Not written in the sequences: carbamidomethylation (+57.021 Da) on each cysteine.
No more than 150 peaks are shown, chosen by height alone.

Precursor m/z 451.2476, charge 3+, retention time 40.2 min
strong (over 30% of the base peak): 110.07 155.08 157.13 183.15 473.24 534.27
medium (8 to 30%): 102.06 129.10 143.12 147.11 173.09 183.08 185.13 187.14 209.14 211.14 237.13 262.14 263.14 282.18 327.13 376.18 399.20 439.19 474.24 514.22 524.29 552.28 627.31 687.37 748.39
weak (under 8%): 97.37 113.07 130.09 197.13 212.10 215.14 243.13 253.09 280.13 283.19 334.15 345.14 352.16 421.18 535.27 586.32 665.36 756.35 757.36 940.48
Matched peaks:
mz,ion
110.07,immonium H
129.10,y1-H2O+
130.09,y1-NH3+
147.11,y1+
183.15,IP-CO internal
187.14,IT-CO internal
197.13,IT-H2O internal
209.14,a2+
211.14,IP internal
212.10,PN internal
215.14,IT internal
237.13,b2+
262.14,y2+
263.14,y2+ 13C
327.13,PND internal
334.15,b3-H2O+
352.16,b3+
376.18,y3+
421.18,b4-H2O+
439.19,b4+
473.24,y4+
474.24,y4+ 13C
534.27,b5-H2O+
535.27,b5-H2O+ 13C
552.28,b5+
586.32,y5+
665.36,b6+
687.37,y6+
748.39,b7-H2O+
Putative IDs: {"HVDSLITIPNDK": "90%"}
Theoretical neutral mass: 1350.7143 Da | Share of listed intensity explained: 67% | Bond coverage: 10 of 11 | Protein: Cell division protein FtsZ (ftsZ, P0A9A8) | Observed mass: 1350.721 Da
Apparently also in the isolation window: EAPLAIELDHDK (3+, m/z 450.90): y3+ 399.20, y4+ 514.22, y5+ 627.31, y6+ 756.35, y8+ 940.48

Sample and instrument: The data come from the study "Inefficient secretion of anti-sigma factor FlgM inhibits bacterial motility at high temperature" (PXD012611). Origin (species): Escherichia coli. Experimental condition: run type: fraction series; material: cells; pool: peptides of all growth temperatures (37°C and 42°C); extract: high pH reversed-phase peptide fraction. Proteolysis was carried out with trypsin. Instrument: Q Exactive.